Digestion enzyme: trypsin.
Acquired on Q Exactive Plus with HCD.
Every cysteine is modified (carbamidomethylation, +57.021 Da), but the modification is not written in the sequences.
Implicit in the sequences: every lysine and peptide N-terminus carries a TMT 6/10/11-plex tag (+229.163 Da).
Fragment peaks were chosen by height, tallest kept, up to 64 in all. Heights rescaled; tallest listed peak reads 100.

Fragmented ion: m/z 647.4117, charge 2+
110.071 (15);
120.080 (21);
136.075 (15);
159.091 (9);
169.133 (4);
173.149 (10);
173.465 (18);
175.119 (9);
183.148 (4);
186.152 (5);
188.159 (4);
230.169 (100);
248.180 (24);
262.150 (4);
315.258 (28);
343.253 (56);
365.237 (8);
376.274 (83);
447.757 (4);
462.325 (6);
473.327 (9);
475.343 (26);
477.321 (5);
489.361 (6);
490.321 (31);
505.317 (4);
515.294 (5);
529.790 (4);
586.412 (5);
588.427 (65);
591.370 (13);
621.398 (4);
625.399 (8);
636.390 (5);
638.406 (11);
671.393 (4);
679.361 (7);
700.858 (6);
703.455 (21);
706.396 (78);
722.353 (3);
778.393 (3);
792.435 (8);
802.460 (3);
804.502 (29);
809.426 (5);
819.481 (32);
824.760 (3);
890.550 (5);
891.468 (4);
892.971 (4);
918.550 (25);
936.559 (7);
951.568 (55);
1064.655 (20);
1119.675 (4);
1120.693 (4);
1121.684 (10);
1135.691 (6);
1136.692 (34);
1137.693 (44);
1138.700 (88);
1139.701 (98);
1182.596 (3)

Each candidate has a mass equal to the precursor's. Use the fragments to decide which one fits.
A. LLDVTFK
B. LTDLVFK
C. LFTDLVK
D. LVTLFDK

Candidate C.

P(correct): 99%
Fragment ions: imm(F) = 120.080; intact tag = 230.169; a1 = 315.258; b1 = 343.253; y1 = 376.274; a2 = 462.325; y2 = 475.343; b2 = 490.321; y3 = 588.427; b3 = 591.370; precursor-H2O²⁺ = 638.406; y4 = 703.455; b4 = 706.396; y5 = 804.502; b5 = 819.481; a6 = 890.550; b6 = 918.550; y6 = 951.568